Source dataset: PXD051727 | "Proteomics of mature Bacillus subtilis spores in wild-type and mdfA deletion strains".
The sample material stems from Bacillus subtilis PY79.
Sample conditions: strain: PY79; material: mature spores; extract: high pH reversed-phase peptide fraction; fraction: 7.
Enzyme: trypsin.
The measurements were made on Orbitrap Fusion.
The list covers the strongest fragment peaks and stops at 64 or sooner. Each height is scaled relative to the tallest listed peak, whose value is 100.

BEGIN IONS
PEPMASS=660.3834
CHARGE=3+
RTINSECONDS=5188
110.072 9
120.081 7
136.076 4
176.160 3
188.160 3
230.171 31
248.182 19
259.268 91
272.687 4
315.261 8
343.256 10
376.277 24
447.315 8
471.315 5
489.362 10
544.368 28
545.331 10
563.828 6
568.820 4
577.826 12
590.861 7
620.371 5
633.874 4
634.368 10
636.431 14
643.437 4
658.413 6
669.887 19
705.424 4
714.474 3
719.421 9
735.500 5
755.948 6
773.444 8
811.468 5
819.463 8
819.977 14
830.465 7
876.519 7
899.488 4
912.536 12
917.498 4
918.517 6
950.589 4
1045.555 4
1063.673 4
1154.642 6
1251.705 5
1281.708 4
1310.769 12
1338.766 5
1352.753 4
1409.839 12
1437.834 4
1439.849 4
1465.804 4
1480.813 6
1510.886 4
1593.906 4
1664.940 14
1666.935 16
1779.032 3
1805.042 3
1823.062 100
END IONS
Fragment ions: 230.171: tag ion | 376.277: y1 | 636.431: y3 | 343.256: b1 | 545.331: b2 | 489.362: y2 | 773.444: b4 | 315.261: a1 | 120.081: immonium F | 830.465: b5 | 658.413: b3 | 735.500: y4 | 1045.555: b7 | 899.488: b6-18 | 917.498: b6
Likeliest peptide: [TMT6plex]-LW[Oxidation]IDGSQQAVFLK[TMT6plex]
ID confidence: 90%
Elemental formula: C87[13C]8H149N19[15N]2O24
Monoisotopic mass: 1978.1293 Da
Precursor mass error: -0.5 ppm
Intensity explained: 22%
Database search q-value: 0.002
Protein: Uncharacterized protein YhfM (yhfM, O07611)
Protein positions: 94-106
Organism: Bacillus subtilis
Residues whose order the peaks leave open: Q8-A9